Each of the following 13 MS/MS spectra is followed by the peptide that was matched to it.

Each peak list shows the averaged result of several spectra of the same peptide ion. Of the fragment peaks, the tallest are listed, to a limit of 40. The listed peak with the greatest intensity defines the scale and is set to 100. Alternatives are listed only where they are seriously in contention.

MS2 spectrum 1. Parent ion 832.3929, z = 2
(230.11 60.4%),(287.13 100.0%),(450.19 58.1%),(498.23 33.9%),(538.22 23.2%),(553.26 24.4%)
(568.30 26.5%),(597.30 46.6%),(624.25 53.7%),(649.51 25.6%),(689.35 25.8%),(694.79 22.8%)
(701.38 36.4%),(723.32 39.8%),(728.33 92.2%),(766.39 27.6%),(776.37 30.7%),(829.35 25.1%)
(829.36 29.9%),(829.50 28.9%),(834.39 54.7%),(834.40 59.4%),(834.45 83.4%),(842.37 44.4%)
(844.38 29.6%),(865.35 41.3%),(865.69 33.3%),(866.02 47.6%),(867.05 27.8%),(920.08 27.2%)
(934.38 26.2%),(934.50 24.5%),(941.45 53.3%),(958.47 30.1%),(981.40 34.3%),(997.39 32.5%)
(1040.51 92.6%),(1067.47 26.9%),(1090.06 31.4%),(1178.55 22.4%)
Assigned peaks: y2 = 230.11; y3 = 287.13; y4 = 450.19; b4 = 498.23; b5 = 597.30; y6 = 624.25; y7 = 723.32; b6 = 728.33; b7 = 842.37; b8 = 941.45; b9 = 1040.51; y10 = 1067.47
Top candidate: DPVWVMNVVSSYGPN, firm

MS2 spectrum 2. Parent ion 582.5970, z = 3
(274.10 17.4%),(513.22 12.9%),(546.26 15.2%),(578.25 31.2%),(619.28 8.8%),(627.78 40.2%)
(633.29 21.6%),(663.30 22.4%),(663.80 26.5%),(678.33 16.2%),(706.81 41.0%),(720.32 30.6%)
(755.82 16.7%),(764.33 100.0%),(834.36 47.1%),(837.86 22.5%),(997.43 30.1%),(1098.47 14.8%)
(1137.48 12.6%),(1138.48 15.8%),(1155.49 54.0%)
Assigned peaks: int. DSA = 274.10; y4 = 546.26; y10²⁺ = 578.25; y11²⁺ = 627.78; y5 = 633.29; y12²⁺ = 663.30; y12²⁺ 13C = 663.80; y13²⁺ = 706.81; y6 = 720.32; y14-NH3²⁺ = 755.82; y14²⁺ = 764.33; y7 = 834.36; y15²⁺ = 837.86; y8 = 997.43; y9 = 1098.47; y10-H2O = 1137.48; y10-H2O 13C = 1138.48; y10 = 1155.49
Top candidate: AFDSAVGTYNSSFDHK, firm

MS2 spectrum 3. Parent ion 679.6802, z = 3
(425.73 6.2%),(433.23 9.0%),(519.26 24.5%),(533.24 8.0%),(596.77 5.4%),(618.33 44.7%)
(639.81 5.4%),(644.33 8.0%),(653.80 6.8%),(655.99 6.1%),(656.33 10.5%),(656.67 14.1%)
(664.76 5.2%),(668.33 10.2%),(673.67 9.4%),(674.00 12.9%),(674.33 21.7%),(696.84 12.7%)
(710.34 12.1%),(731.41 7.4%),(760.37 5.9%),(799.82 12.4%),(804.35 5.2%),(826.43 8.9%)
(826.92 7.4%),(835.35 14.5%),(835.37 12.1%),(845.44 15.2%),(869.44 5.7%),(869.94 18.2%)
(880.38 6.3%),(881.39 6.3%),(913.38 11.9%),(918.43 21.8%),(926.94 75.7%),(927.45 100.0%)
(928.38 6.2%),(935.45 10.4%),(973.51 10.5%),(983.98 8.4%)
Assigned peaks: y4 = 519.26; b11²⁺ = 596.77; y5 = 618.33; y11-H2O²⁺ = 639.81; b6 = 644.33; b12²⁺ = 653.80; y17³⁺ = 655.99; y17³⁺ 13C = 656.33; y17³⁺ 13C2 = 656.67; p-H2O³⁺ = 673.67; p-NH3³⁺ = 674.00; p-NH3³⁺ 13C = 674.33; b13²⁺ = 710.34; y6 = 731.41; y7 = 845.44; b9-NH3 = 918.43; y16²⁺ = 926.94; y16²⁺ 13C = 927.45; b9 = 935.45; y8 = 973.51
Top candidate: AIDSTRPHGEQNLVSWAR, firm

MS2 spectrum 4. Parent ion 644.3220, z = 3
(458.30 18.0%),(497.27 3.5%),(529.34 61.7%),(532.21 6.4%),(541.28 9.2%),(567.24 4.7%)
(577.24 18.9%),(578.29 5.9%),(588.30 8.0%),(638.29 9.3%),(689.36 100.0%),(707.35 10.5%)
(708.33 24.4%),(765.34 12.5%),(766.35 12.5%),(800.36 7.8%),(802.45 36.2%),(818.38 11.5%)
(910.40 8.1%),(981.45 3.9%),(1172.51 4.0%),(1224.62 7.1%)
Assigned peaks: y4 = 458.30; y5 = 529.34; b6-H2O = 577.24; y6 = 689.36; b7 = 708.33; b8 = 765.34; b8 13C = 766.35; y7 = 802.45; b9-H2O = 910.40
Top candidate: AAGMTYIGYSNIC[Carbamidomethyl]AALVR, good

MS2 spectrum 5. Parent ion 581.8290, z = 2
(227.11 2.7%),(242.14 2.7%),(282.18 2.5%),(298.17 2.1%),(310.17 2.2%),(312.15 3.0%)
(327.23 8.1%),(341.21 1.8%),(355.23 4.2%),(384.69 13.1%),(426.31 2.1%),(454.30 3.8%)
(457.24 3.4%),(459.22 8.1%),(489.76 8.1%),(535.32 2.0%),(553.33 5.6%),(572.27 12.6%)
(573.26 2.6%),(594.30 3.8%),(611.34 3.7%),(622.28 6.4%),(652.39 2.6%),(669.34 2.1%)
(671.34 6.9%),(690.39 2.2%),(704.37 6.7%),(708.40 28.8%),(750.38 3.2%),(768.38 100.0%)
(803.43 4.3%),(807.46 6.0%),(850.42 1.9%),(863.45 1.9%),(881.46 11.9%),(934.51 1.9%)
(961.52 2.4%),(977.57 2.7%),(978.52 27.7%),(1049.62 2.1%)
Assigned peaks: b3 = 282.18; y2 = 310.17; y6²⁺ = 384.69; y3 = 457.24; int. PVDF = 459.22; y8²⁺ = 489.76; y4 = 572.27; y4 13C = 573.26; int. PVDFY = 622.28; y5 = 671.34; y6-H2O = 750.38; y6 = 768.38; y7-H2O = 863.45; y7 = 881.46; y8 = 978.52
Top candidate: ALPLPVDFYK, firm

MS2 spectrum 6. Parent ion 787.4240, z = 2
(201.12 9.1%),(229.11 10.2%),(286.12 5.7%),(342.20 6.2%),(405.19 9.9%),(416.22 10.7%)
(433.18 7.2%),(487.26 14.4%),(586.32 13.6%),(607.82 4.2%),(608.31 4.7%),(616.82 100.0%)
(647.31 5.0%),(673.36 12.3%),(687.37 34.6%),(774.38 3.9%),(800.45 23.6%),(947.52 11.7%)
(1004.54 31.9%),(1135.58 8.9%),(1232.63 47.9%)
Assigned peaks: a2 = 201.12; b2 = 229.11; int. PMG = 286.12; b3 = 342.20; y4 = 416.22; int. PMGF = 433.18; y5 = 487.26; y6 = 586.32; y12-H2O²⁺ = 607.82; y12-H2O²⁺ 13C = 608.31; y12²⁺ = 616.82; int. PMGFLT = 647.31; y13²⁺ = 673.36; y7 = 687.37; b7 = 774.38; y8 = 800.45; y9 = 947.52; y10 = 1004.54; y11 = 1135.58; y12 = 1232.63
Top candidate: DLIPMGFLTVAGSPR, firm

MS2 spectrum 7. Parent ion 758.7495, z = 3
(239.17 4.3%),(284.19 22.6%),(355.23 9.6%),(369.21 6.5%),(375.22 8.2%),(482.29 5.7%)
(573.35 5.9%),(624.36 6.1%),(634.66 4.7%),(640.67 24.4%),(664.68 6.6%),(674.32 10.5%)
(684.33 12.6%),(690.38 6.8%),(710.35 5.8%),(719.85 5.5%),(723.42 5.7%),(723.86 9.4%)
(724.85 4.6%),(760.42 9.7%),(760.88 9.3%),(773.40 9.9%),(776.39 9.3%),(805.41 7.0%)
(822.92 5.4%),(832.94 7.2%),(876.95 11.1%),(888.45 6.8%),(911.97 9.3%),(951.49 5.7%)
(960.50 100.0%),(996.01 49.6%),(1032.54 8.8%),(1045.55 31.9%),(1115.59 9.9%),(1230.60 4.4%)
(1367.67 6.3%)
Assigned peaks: b3 = 284.19; b4 = 355.23; int. PASL = 369.21; y3 = 375.22; int. PASLI = 482.29; y5 = 573.35; y13²⁺ = 684.33; y14²⁺ = 719.85; b8 = 723.42; y15²⁺ = 776.39; y16²⁺ = 832.94; y8 = 888.45; y18²⁺ = 911.97; y19-H2O²⁺ = 951.49; y19²⁺ = 960.50; y20²⁺ = 996.01; y21²⁺ = 1045.55; y11 = 1115.59; y12 = 1230.60; y13 = 1367.67
Top candidate: ALVAPASLIAHN[Deamidated]AGVEGEVVVEK, firm

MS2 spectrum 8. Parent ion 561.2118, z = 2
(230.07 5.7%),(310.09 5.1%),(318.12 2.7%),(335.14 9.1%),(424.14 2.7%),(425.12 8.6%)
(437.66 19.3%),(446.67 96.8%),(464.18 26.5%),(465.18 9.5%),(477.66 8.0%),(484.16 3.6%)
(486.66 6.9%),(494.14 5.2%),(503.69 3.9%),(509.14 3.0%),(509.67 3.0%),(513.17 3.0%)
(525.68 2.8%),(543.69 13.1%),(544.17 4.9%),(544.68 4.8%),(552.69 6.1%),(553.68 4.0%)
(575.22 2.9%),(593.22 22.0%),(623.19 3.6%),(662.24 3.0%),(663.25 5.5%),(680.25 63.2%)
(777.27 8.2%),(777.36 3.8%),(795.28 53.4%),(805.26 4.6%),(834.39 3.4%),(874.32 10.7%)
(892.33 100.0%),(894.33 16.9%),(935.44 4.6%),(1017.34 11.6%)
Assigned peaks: b2 = 230.07; b3-NH3 = 310.09; y2-NH3 = 318.12; y2 = 335.14; b4-H2O = 424.14; b4-NH3 = 425.12; y7-H2O²⁺ = 437.66; y7²⁺ = 446.67; y3 = 464.18; y3 13C = 465.18; y8²⁺ = 503.69; p-NH3²⁺ = 552.69; y4-H2O = 575.22; y4 = 593.22; y5-H2O = 662.24; y5 = 680.25; y6-H2O = 777.27; y6 = 795.28; y7-H2O = 874.32; y7 = 892.33
Top candidate: DNPDSEEC[Carbamidomethyl]R, firm

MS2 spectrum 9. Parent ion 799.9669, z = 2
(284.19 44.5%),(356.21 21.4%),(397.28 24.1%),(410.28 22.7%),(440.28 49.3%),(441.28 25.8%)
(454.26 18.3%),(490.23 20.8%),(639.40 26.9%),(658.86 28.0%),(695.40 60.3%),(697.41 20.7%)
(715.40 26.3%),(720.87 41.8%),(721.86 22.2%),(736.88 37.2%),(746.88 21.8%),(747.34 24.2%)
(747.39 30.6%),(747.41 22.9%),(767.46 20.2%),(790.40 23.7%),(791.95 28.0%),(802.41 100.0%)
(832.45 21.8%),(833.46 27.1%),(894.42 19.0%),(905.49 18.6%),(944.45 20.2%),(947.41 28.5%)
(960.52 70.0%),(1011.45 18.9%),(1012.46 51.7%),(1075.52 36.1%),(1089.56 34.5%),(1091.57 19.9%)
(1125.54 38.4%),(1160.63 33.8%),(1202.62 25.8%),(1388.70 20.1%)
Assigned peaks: b3 = 284.19; int. LLE = 356.21; b4 = 397.28; y4 = 440.28; b6 = 639.40; y7 = 695.40; b8 = 767.46; y8 = 832.45; y10 = 960.52; y11 = 1089.56; y12 = 1202.62
Top candidate: AVLLLEGAHPSAPPVK, good

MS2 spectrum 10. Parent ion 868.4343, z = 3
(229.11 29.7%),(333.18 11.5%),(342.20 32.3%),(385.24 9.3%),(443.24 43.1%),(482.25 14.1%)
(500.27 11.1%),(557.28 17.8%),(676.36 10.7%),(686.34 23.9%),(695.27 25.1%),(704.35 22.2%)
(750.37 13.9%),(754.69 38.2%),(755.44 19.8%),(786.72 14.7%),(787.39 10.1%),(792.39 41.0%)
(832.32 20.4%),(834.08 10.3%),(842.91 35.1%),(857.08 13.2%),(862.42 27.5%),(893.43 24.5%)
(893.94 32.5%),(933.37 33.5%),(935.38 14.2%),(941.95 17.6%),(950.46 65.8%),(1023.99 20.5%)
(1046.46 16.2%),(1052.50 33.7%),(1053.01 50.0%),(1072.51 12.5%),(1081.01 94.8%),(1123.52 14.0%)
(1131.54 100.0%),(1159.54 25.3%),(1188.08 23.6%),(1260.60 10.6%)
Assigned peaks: b2 = 229.11; y3 = 333.18; b3 = 342.20; int. LLTG = 385.24; b4 = 443.24; b5-H2O = 482.25; b5 = 500.27; b6 = 557.28; a7 = 676.36; y12²⁺ = 686.34; y6 = 695.27; b7 = 704.35; y13²⁺ = 750.37; y21³⁺ = 754.69; y22³⁺ = 792.39; y7 = 832.32; y15²⁺ = 842.91; p-H2O³⁺ = 862.42; y16²⁺ = 893.43; y16²⁺ 13C = 893.94; y8 = 933.37; y17-NH3²⁺ = 941.95; y17²⁺ = 950.46; y18²⁺ = 1023.99; y9 = 1046.46; y19²⁺ = 1052.50; y19²⁺ 13C = 1053.01; y20-NH3²⁺ = 1072.51; y20²⁺ = 1081.01; y21²⁺ = 1131.54; y10 = 1159.54; y22²⁺ = 1188.08
Top candidate: DLLTGGFNTGQQLVLITHC[Carbamidomethyl]SN[Deamidated]GTR, firm

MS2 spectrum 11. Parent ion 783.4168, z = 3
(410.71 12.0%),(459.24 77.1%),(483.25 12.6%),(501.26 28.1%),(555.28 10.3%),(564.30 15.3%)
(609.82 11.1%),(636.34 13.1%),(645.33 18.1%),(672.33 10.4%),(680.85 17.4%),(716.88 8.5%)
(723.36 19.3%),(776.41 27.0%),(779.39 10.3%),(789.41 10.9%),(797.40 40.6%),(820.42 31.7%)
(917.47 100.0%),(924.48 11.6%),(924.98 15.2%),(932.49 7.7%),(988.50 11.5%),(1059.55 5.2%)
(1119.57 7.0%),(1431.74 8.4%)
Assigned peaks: y8²⁺ = 410.71; y9²⁺ = 459.24; b5-H2O = 483.25; b5 = 501.26; y5 = 555.28; int. PPQVAA = 564.30; y7 = 723.36; y16²⁺ = 776.41; b8-H2O = 779.39; b8 = 797.40; y8 = 820.42; y9 = 917.47; y19²⁺ = 924.48; y19²⁺ 13C = 924.98; y10 = 988.50; y11 = 1059.55; b11 = 1119.57; b15 = 1431.74
Top candidate: ASLTQPAQPPQVAAAPPPAPPDAR, good

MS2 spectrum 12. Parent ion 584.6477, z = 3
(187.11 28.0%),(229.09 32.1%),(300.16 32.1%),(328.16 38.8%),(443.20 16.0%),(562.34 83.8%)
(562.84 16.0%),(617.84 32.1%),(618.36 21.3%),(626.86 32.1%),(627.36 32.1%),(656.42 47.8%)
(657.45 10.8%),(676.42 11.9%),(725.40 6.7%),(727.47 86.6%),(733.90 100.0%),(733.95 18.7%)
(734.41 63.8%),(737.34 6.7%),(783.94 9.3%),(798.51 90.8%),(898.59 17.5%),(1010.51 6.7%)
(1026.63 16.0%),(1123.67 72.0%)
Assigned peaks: int. EVA = 300.16; y11²⁺ = 562.34; y11²⁺ 13C = 562.84; y12-H2O²⁺ = 617.84; y12-NH3²⁺ = 618.36; y12²⁺ = 626.86; y12²⁺ 13C = 627.36; y6 = 656.42; y14-NH3²⁺ = 725.40; y7 = 727.47; y14²⁺ = 733.90; y14²⁺ 13C = 734.41; y8 = 798.51; y10 = 1026.63; y11 = 1123.67
Top candidate: ADVDVEPEVAAGAPKKR, good

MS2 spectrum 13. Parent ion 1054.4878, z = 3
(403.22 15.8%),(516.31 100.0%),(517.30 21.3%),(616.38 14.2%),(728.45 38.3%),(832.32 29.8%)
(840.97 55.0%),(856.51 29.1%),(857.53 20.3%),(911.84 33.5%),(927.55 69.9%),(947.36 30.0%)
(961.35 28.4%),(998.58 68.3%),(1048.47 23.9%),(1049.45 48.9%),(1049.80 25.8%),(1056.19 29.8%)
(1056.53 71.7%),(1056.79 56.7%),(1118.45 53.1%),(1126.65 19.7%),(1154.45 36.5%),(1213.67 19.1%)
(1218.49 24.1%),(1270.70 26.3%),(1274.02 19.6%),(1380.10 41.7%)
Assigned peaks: y3 = 403.22; y4 = 516.31; y6 = 728.45; y16²⁺ = 840.97; y7 = 856.51; y7 13C = 857.53; y8 = 927.55; y9 = 998.58; p-H2O³⁺ = 1048.47; y10 = 1126.65; y11 = 1213.67; y12 = 1270.70; b23²⁺ = 1274.02; b25²⁺ = 1380.10
Top candidate: C[Carbamidomethyl]VFDHWDMMGSDPLEAGSQAAQLVLDIR, good

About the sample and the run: The material is from Zea mays. Note that fragmentation was by CID.